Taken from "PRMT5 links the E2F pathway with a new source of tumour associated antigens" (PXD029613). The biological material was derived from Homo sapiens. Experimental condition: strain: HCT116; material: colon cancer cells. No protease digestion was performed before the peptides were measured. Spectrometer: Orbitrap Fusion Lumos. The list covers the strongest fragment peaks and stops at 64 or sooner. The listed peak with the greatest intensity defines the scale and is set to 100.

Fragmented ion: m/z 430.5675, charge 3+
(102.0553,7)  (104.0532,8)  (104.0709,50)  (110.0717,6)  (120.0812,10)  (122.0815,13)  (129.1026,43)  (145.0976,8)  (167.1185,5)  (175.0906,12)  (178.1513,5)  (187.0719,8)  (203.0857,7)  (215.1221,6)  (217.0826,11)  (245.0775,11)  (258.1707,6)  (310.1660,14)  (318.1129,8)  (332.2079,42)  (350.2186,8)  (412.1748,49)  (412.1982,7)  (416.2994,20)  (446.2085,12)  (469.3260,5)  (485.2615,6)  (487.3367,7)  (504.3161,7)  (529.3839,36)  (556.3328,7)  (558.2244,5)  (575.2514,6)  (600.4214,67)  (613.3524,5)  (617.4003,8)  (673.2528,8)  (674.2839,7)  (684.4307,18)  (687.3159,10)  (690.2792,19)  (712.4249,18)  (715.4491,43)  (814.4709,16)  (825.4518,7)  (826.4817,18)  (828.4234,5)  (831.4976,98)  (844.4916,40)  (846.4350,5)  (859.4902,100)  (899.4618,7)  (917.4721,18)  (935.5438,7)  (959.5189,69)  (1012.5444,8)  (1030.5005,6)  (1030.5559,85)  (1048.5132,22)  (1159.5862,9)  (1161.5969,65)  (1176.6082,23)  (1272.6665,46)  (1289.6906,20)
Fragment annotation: 416.2994 y(3), 529.3839 y(4), 600.4214 y(5), 715.4491 y(6), 844.4916 y(7), 959.5189 y(8), 1030.5559 y(9), 1161.5969 y(10), 446.2085 b(4), 575.2514 b(5), 690.2792 b(6), 1030.5005 b(9), 826.4817 y(7)-18, 1012.5444 y(9)-18, 558.2244 b(5)-17, 673.2528 b(6)-17, 1289.6906 precursor, 318.1129 int. MAD, 469.3260 int. ALRK, 102.0553 immonium E, 104.0532 immonium M
Assignment: KMADEDALRKI
ID confidence: 99%
Modifications: none
Theoretical neutral mass: 1288.6809 Da
Error: -0.2 ppm
Bond coverage: 9 of 10
From protein: E3 ubiquitin-protein ligase BRE1A (RNF20, Q5VTR2)
Location: 694-704
Protein's organism: Homo sapiens
Observed mass: 1288.681 Da
Order taken from the database: K10-I11